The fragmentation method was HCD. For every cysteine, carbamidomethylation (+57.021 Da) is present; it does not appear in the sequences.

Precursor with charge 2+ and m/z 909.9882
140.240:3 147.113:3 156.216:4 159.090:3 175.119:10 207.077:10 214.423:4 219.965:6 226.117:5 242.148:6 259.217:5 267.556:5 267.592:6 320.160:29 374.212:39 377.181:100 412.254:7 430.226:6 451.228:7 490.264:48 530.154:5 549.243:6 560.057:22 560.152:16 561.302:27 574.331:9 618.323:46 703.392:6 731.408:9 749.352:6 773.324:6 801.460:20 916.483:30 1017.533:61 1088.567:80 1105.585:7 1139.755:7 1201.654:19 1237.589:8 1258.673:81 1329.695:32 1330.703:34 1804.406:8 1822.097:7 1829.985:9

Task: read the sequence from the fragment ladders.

At charge 2+, a precursor m/z of 909.9882 gives a neutral mass of 1817.962 Da.

y series (read from the C-terminus; start 19.018, water plus a proton):
y1 175.119: +156.101 = R
y3 374.212: +199.093 = possibly A + Q (order not shown)
y5 574.331: +200.119 = possibly L/I + S, or T + V (order not shown)
y7 801.460: +227.129 = possibly A + R, or L/I + N, or Q + V (order not shown)
y8 916.483: +115.023 = D
y9 1017.533: +101.050 = T
y10 1088.567: +71.034 = A
y11 1201.654: +113.087 = L/I
y12 1258.673: +57.019 = G
End of the y ladder to MH+: 560.30 = a gap (residues unknown)

b series read N-terminus first; origin at a proton (1.007):
b1 207.077: +206.070 = Y with the terminal +43.01
b2 320.160: +113.083 = L/I
b3 377.181: +57.021 = G
b4 490.264: +113.083 = L/I
b5 561.302: +71.038 = A
b6 618.323: +57.021 = G
b7 731.408: +113.085 = L/I

Sequence with mass gaps: (carb)-YLGLAGLATD{227.129}{200.119}{199.093}R. Leu and Ile weigh the same, so both are written L.

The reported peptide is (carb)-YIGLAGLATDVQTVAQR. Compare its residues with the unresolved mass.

227.129 Da is VQ, whose residues add up to 227.127.
200.119 Da is TV, whose residues add up to 200.116.
199.093 Da is AQ, whose residues add up to 199.096.
Peptide mass: 1817.964 Da (calculated).

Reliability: 0.99
Explained peaks: 175.119 = y1; 207.077 = b1; 242.148 = int(GLA); 320.160 = b2; 374.212 = y3; 377.181 = b3; 490.264 = b4; 561.302 = b5; 574.331 = y5; 618.323 = b6; 731.408 = b7; 801.460 = y7; 916.483 = y8; 1017.533 = y9; 1088.567 = y10; 1201.654 = y11; 1258.673 = y12